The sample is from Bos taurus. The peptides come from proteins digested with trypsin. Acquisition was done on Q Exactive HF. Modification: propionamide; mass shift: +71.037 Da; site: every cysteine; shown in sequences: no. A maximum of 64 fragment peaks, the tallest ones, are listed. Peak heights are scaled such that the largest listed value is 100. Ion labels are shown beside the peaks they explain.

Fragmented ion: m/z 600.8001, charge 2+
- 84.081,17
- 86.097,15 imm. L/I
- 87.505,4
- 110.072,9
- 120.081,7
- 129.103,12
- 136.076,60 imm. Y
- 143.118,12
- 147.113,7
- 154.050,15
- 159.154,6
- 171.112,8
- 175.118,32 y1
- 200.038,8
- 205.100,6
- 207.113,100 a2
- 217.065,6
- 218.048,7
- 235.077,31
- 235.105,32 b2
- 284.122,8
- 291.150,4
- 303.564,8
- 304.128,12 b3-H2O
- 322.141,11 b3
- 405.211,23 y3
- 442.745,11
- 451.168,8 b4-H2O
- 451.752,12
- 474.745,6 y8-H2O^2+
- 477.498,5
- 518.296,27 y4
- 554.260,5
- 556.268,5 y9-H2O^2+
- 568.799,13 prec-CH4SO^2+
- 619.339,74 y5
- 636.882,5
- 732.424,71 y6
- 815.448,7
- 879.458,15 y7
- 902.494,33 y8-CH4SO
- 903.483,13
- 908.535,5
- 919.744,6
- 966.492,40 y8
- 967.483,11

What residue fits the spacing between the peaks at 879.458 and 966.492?
A difference of 87.034 is observed; it matches serine (S), residue mass 87.032.

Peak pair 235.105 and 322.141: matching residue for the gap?
Delta = 87.036; match: serine (S) (residue mass 87.032).

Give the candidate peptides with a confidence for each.
AYSM(ox)LTITER - high